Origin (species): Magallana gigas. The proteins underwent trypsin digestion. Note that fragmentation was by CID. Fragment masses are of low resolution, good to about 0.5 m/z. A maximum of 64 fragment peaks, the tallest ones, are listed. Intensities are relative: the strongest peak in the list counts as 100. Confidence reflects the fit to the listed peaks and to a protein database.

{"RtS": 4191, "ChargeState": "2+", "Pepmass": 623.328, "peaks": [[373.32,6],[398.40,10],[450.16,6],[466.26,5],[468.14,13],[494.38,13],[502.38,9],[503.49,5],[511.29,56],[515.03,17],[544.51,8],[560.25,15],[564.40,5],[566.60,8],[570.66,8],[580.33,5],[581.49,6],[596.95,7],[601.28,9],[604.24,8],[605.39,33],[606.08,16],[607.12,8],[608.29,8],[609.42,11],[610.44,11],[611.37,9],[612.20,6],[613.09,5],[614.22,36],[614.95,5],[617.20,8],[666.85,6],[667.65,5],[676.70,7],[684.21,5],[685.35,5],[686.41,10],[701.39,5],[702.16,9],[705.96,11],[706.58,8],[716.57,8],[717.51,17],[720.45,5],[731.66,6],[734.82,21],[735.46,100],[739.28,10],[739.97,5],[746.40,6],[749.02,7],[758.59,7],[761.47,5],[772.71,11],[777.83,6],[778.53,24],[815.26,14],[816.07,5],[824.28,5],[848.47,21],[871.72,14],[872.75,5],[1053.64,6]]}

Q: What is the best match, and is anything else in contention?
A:
- LGINLPGLGAM[Oxidation]SS (confident, 99%)

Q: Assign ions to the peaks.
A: 398.40 -> b_4 | 450.16 -> y_5-H2O | 468.14 -> y_5 | 494.38 -> b_5-NH3 | 511.29 -> b_5 | 614.22 -> parent-H2O++ | 735.46 -> y_8 | 761.47 -> b_8-NH3 | 778.53 -> b_8 | 848.47 -> y_9 | 1053.64 -> b_11

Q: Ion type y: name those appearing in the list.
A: y5, y8 and y9.

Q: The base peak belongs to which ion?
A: m/z 735.46 is labelled y_8, which refers to the last 8 residues (PGLGAMSS), charge 1+.

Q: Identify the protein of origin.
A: Mitochondrial import receptor subunit TOM70 (A0A8W8KPE4), residues 575 to 587; it is shared, with other genes numbering 1.